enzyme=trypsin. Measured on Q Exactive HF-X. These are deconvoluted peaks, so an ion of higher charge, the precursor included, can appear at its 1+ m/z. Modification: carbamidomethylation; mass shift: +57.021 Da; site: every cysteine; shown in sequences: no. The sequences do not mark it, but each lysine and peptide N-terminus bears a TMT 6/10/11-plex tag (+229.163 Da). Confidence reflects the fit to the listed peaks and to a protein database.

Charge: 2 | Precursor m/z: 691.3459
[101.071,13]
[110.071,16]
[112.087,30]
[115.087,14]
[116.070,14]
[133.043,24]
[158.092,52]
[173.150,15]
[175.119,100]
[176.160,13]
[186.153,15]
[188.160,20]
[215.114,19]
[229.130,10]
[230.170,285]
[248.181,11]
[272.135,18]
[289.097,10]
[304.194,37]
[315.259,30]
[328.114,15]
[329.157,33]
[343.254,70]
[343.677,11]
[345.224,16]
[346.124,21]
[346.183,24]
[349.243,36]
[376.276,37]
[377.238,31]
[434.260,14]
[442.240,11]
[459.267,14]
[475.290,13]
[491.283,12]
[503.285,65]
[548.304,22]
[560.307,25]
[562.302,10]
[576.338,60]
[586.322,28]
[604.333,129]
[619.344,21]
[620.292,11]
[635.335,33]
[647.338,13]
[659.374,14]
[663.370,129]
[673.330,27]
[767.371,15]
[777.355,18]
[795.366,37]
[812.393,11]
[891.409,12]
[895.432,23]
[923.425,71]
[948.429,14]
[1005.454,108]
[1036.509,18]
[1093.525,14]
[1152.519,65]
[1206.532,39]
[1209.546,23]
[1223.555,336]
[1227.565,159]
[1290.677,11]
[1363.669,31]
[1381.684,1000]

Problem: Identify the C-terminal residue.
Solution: Arginine [R].

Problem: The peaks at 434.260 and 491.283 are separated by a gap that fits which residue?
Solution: They sit 57.023 apart, and that matches glycine (G) (residue mass 57.021).

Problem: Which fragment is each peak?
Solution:
- 175.119: y1 +R
- 346.183: y4 +GGG
- 459.267: y5 +L
- 891.409: y9
- 948.429: y10 +G
- 1005.454: y11 +G
- 377.238: b1 +F
- 434.260: b2 +G
- 491.283: b3 +G
- 548.304: b4 +G
- 635.335: b5 +S
- 795.366: b6 +C
- 923.425: b7 +Q
- 1036.509: b8 +L
- 1093.525: b9 +G
- 158.092: y1-NH3
- 215.114: y2-NH3
- 272.135: y3-NH3
- 329.157: y4-NH3
- 442.240: y5-NH3
- 777.355: b6-H2O
- 349.243: a1
- 767.371: a6
- 895.432: a7
- 1381.684: parent
- 101.071: immonium Q
- 112.087: immonium R-NH3
- 133.043: immonium C(cam)
- 230.170: tag ion

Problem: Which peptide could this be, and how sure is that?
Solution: FGGGSCQLGGGR (prob. 99%)

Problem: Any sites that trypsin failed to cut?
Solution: It has none.

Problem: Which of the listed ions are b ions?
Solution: b1, b2, b3, b4, b5, b6, b7, b8 and b9.

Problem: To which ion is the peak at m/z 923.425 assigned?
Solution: m/z: 923.425 | Ion: b7 | Description: the first 7 residues (FGGGSCQ), charge 1+